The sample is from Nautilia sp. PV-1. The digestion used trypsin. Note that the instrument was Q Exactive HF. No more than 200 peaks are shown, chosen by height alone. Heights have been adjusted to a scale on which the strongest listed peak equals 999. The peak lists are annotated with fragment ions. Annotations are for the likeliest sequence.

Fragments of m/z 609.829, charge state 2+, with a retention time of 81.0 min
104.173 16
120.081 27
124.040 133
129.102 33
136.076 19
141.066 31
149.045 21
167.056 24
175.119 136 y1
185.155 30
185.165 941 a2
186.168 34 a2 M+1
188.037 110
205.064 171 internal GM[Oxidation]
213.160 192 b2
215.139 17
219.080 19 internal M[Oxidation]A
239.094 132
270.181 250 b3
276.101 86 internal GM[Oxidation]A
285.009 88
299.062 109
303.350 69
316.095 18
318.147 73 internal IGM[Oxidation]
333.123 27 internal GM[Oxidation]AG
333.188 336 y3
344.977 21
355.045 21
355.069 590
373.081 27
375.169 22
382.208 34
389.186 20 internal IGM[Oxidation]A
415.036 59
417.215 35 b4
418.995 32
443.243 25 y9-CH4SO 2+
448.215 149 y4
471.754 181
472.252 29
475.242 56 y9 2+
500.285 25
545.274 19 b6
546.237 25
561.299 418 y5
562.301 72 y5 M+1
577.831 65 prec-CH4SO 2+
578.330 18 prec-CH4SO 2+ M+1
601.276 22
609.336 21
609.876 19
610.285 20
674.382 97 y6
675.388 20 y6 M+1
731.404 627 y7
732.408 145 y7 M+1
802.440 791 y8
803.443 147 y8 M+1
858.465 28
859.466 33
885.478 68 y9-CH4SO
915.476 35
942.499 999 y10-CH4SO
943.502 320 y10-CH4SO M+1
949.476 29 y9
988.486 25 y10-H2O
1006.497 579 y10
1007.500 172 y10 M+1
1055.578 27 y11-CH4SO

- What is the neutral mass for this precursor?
  1217.643 Da, from (m/z − 1.00728) × 2.

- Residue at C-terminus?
  Arginine (R).

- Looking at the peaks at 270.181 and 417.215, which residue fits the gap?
  The step is 147.034; methionine (M) with oxidation has residue mass 147.035 and matches it.

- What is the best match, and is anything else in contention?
  VIGM[Oxidation]AGILDSAR
Confidence in the match: 99%